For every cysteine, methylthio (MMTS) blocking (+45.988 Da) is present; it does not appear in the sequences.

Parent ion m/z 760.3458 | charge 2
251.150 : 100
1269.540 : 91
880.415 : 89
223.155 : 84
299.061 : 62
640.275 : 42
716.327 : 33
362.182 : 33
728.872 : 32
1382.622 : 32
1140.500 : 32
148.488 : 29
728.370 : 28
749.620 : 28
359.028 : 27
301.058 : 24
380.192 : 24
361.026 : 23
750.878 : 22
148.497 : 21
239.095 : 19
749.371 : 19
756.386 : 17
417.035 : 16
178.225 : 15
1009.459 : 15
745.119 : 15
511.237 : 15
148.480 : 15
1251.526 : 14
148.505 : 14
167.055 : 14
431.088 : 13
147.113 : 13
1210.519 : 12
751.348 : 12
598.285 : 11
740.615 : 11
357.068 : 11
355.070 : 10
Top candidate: HLEMEPANSSNYK
Estimated confidence: 99%
Could also be: none
PTMs: none
Precursor mass error: -0.2 ppm
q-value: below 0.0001
Source protein: CWF19-like protein 2 (Cwf19l2, Q8BG79)
Protein positions: 314-326
Organism: Mus musculus
Precursor neutral mass: 1518.677 Da
Labelled peaks: y1 147.113; a2 223.155; b2 251.150; b3-18 362.182; b3 380.192; b4 511.237; y5 598.285; b5 640.275; prec-18(2+) 751.348; y8 880.415; y10 1140.500; b11 1210.519; y11-18 1251.526; y11 1269.540; y12 1382.622

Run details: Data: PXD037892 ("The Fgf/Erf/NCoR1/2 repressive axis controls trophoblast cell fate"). The sample derives from Mus musculus. Sample conditions: strain: TSGFP trophoblast stem cell line; material: trophoblast stem cells; genotype: Tbl1x-3xFlag overexpression; treatment: PD0325901; dose: 3 µM; extract: anti-FLAG co-immunoprecipitation of nuclear extract, on-bead digest; method: Orbitrap Fusion Lumos. Proteins were proteolysed with trypsin. Which fragmentation method? HCD.